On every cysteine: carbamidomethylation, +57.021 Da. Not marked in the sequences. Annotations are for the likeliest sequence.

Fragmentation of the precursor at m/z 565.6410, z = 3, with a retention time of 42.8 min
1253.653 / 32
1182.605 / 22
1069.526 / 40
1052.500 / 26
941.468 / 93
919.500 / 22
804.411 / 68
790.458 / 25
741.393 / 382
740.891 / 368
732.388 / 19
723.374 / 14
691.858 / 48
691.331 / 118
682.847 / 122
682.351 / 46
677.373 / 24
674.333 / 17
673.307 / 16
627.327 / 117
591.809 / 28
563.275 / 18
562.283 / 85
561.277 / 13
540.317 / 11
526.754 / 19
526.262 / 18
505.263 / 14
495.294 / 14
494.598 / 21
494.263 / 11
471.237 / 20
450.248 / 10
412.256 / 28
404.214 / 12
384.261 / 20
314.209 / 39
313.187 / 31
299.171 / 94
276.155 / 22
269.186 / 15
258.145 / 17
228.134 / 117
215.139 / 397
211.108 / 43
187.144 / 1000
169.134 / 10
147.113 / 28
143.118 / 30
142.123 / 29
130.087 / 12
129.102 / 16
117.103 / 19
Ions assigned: 147.113 -> y1+ | 276.155 -> y2+ | 404.214 -> y3+ | 505.263 -> y4+ | 562.283 -> y5+ | 691.331 -> y6+ | 804.411 -> y7+ | 941.468 -> y8+ | 471.237 -> y8++ | 1069.526 -> y9+ | 1182.605 -> y10+ | 591.809 -> y10++ | 1253.653 -> y11+ | 627.327 -> y11++ | 740.891 -> y13++ | 494.263 -> y13+++ | 215.139 -> b2+ | 314.209 -> b3+ | 129.102 -> y1-H2O+ | 130.087 -> y1-NH3+ | 258.145 -> y2-H2O+ | 1052.500 -> y9-NH3+ | 526.262 -> y9-H2O++ | 526.754 -> y9-NH3++ | 682.351 -> y12-H2O++ | 682.847 -> y12-NH3++ | 495.294 -> b5-H2O+ | 187.144 -> a2+ | 228.134 -> internal-VQ | 299.171 -> internal-VQA | 313.187 -> internal-QAI | 412.256 -> internal-IVQA | 450.248 -> internal-AIQH | 741.393 -> y13++ isotope
Assignment: TIVQAIQHIEGTQEK
Match confidence: very strong
Could also be: nothing close
Mods: none; Molecular formula: C73H123N21O25; Precursor error: +0.7 ppm; Intensity explained: 89%; Backbone bonds with an ion: 13 of 14; Protein's organism: Homo sapiens; Measured neutral mass: 1693.901 Da

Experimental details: Sample species: Homo sapiens. Fragmentation by HCD.